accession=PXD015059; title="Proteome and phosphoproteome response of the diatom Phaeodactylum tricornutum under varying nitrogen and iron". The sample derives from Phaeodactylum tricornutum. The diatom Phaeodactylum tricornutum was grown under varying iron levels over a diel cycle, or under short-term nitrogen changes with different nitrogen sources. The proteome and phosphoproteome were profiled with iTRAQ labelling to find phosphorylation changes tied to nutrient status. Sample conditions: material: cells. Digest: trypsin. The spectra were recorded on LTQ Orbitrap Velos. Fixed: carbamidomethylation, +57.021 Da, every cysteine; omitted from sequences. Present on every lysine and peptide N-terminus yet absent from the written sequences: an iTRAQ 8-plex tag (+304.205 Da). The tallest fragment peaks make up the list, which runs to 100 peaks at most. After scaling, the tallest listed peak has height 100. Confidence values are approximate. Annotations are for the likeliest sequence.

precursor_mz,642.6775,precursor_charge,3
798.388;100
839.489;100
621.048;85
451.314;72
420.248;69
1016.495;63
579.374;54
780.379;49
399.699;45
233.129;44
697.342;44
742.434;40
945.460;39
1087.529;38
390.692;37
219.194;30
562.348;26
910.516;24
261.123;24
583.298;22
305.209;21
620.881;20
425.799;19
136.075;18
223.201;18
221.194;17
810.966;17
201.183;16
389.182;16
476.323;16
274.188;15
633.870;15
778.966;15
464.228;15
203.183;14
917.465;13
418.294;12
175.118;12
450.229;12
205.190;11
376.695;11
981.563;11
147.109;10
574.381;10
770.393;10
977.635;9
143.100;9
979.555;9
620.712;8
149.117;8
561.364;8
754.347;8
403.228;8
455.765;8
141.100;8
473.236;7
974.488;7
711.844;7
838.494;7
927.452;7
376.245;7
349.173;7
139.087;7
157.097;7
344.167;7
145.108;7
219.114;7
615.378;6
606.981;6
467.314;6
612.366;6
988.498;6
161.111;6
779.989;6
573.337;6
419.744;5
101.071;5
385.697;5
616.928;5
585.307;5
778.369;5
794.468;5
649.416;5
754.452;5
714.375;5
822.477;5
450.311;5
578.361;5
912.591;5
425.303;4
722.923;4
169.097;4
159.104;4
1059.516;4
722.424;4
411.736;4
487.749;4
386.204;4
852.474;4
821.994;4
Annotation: 101.071 immonium Q | 136.075 immonium Y | 141.100 int. AP-CO | 169.097 int. AP | 233.129 int. PY-CO | 261.123 int. PY | 305.209 intact tag | 389.182 int. PYQ | 411.736 y4-NH3++ | 420.248 y4++ | 451.314 y1 | 455.765 y5++ | 561.364 y2-H2O | 562.348 y2-NH3 | 579.374 y2 | 583.298 b2 | 697.342 b3 | 742.434 y3 | 770.393 a4 | 780.379 b4-H2O | 798.388 b4 | 839.489 y4 | 910.516 y5 | 917.465 a5 | 927.452 b5-H2O | 945.460 b5 | 981.563 y6 | 988.498 a6 | 1016.495 b6 | 1087.529 b7
Candidate sequences: {"DYNTFAAPYQK": "99%"}
Mods: only the fixed ones
Formula: C75[13C]14H132N20[15N]2O25
Calculated mass: 1925.0144 Da
Error: -2.0 ppm
Share of listed intensity explained: 56%